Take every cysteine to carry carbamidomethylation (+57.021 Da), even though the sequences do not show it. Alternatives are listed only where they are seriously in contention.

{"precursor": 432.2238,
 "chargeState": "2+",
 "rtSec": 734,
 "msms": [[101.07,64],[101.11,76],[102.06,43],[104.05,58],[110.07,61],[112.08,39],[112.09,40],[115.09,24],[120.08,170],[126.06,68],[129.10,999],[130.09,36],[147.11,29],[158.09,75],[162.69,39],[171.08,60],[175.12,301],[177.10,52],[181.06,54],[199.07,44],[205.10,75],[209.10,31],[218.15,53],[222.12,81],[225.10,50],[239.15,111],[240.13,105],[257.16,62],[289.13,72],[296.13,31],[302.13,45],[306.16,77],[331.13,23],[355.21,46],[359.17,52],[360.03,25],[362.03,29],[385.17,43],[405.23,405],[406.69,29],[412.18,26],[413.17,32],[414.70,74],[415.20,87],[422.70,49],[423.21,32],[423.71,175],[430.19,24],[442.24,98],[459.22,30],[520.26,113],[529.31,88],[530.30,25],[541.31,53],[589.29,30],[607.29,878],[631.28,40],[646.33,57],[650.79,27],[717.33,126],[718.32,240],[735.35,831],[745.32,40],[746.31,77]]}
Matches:
- KQSDVMR (confidence 0.99)
Elemental formula: C34H62N12O12S; Mass error: -0.0 ppm; Intensity explained: 57%; Cleavages seen: 6 of 6; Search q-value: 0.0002; Protein match: Large ribosomal subunit protein eL15 (RPL15, P61313); Protein positions: 14-20; Organism: Homo sapiens; Neutral mass: 862.433 Da; Order not fixed by the main ion series: none
Fragment annotation: Imm-Q at 101.07 | a(1) at 101.11 | Imm-M at 104.05 | Imm-R-NH3 at 112.09 | y(1)-NH3 at 158.09 | y(1) at 175.12 | b(2)-H2O at 239.15 | b(2)-NH3 at 240.13 | b(2) at 257.16 | y(2)-NH3 at 289.13 | int. SDV at 302.13 | y(2) at 306.16 | int. QSD at 331.13 | y(6)-H2O 2+ at 359.17 | y(3) at 405.23 | parent-NH3 2+ at 423.71 | int. QSDV at 430.19 | b(4) at 459.22 | y(4) at 520.26 | y(5) at 607.29 | y(6)-H2O at 717.33 | y(6)-NH3 at 718.32 | y(6) at 735.35

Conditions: Biological source: Homo sapiens. Enzymatic digestion was performed using trypsin. Which instrument and fragmentation? Orbitrap Exploris 240 and HCD.